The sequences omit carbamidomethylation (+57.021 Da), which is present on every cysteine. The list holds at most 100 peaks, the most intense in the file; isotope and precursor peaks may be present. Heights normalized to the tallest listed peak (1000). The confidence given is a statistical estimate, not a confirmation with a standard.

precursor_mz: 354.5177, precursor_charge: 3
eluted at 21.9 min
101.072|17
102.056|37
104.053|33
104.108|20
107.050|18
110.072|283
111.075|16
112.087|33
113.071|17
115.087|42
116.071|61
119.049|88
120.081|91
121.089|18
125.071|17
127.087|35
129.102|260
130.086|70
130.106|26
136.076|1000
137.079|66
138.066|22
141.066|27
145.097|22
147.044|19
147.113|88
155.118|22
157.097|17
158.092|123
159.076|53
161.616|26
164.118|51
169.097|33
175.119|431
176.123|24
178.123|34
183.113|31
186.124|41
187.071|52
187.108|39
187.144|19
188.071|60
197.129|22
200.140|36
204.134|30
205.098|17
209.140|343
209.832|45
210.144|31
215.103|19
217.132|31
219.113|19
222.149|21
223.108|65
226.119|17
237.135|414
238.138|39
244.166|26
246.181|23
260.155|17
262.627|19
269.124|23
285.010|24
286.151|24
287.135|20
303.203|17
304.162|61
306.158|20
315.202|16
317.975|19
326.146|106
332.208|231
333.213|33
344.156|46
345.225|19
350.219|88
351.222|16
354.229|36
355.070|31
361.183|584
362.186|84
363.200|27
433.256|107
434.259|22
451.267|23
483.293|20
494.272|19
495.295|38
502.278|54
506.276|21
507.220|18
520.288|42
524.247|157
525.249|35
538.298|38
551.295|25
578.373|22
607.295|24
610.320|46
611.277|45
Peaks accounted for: 175.119 is y1+ +R, 304.162 is y2+ +E, 361.183 is y3+ +G, 524.247 is y4+ +Y, 262.627 is y4++, 611.277 is y5+ +S, 237.135 is b2+ +HV, 350.219 is b3+ +L, 451.267 is b4+ +T, 538.298 is b5+ +S, 158.092 is y1-NH3+, 286.151 is y2-H2O+, 287.135 is y2-NH3+, 344.156 is y3-NH3+, 507.220 is y4-NH3+, 332.208 is b3-H2O+, 433.256 is b4-H2O+, 217.132 is b4-H2O++, 520.288 is b5-H2O+, 209.140 is a2+, 159.076 is int GE-CO, 187.071 is int GE, 102.056 is imm E, 110.072 is imm H, 112.087 is imm R-NH3, 136.076 is imm Y, 111.075 is imm H isotope, 137.079 is imm Y isotope, 176.123 is y1+ isotope, 210.144 is a2+ isotope, 238.138 is b2+ isotope, 333.213 is b3-H2O+ isotope, 351.222 is b3+ isotope, 362.186 is y3+ isotope, 434.259 is b4-H2O+ isotope, 525.249 is y4+ isotope
Peptide candidates:
* HVLTSYGER, probability 0.99
Elemental formula: C46H72N14O15; Calculated mass: 1060.5302 Da; Matched intensity: 67%; Backbone bonds with an ion: 7 of 8; Observed mass: 1060.531 Da

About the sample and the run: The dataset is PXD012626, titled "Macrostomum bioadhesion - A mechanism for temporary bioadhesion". The analysed material came from Macrostomum lignano. The sample: strain: DV1. The digestion used trypsin. Spectra from Q Exactive, fragmentation method HCD.